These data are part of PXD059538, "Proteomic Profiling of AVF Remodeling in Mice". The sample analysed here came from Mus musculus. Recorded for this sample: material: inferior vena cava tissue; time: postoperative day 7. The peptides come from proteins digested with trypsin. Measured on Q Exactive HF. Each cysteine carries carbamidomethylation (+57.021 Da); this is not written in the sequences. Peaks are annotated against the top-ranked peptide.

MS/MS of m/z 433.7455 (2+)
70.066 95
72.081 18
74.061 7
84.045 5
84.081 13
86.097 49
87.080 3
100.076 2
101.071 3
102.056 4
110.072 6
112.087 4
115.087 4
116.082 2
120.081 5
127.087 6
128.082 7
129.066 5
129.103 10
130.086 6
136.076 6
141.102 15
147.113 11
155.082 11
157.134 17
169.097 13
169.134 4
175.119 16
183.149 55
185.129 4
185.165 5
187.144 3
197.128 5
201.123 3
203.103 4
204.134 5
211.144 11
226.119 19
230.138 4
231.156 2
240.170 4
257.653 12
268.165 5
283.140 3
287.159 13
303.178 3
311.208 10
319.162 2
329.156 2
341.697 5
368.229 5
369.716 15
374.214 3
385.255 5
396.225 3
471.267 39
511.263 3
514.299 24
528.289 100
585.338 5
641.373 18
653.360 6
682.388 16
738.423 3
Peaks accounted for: 70.066 = imm(P), 86.097 = imm(L/I), 101.071 = int. GA-CO, 112.087 = imm(R-NH3), 127.087 = a2, 129.066 = int. GA, 141.102 = int. AP-CO, 155.082 = b2, 157.134 = int. AL-CO, 169.097 = int. AP, 175.119 = y1, 185.129 = int. AL, 226.119 = b3, 283.140 = int. GGAP, 368.229 = a5, 396.225 = b5, 471.267 = y5, 511.263 = y6-NH3, 528.289 = y6, 641.373 = y7
Candidates, best first:
  PGALGGAPAR: 99%
Formula: C37H63N13O11; Calculated mass: 865.4770 Da; Backbone bonds with an ion: 5 of 9; Precursor neutral mass: 865.476 Da; Stretches of unproven order: P1-G2, G6-A9